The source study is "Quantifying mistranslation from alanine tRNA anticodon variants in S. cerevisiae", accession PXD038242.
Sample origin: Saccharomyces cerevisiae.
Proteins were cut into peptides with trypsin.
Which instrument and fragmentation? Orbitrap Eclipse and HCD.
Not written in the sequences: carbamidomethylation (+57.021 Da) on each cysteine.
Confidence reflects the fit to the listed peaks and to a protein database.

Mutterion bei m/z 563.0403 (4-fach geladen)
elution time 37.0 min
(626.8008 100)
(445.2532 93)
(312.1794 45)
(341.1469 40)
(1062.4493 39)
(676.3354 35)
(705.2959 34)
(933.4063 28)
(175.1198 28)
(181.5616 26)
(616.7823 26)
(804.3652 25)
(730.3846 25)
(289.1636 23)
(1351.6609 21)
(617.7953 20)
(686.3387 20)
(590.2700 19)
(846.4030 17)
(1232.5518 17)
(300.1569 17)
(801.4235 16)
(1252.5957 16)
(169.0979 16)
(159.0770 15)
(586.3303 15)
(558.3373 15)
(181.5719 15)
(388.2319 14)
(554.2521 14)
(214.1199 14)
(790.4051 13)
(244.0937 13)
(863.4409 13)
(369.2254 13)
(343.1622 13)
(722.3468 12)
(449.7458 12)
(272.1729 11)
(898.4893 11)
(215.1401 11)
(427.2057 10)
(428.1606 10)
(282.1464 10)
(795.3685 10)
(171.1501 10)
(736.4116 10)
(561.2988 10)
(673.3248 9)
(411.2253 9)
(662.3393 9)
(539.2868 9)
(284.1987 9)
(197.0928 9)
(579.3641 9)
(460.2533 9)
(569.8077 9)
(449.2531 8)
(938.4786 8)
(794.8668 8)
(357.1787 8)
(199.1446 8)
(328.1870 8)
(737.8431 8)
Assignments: {"int(PA)": 169.0979, "y1": 175.1198, "int(GVG)": 214.1199, "a2": 215.1401, "int(QD)": 244.0937, "y3": 289.1636, "int(PAGD)": 341.1469, "int(GDIG)": 343.1622, "y8-NH3²⁺": 357.1787, "y4": 388.2319, "y5": 445.2532, "y10²⁺": 449.7458, "y6": 558.3373, "b11-H2O²⁺": 617.7953, "b11²⁺": 626.8008, "b12²⁺": 676.3354, "y8": 730.3846, "b6": 736.4116, "y9": 801.4235, "b16²⁺": 846.4030, "b11": 1252.5957, "b12": 1351.6609}
Candidate: ELSRHIGQDTDVPAGDIGVGGR
Posterior probability: 99%
Other contenders: none
Elemental formula: C93H153N31O34; Matched intensity: 48%; Bonds covered: 10 of 21; Protein's organism: Saccharomyces cerevisiae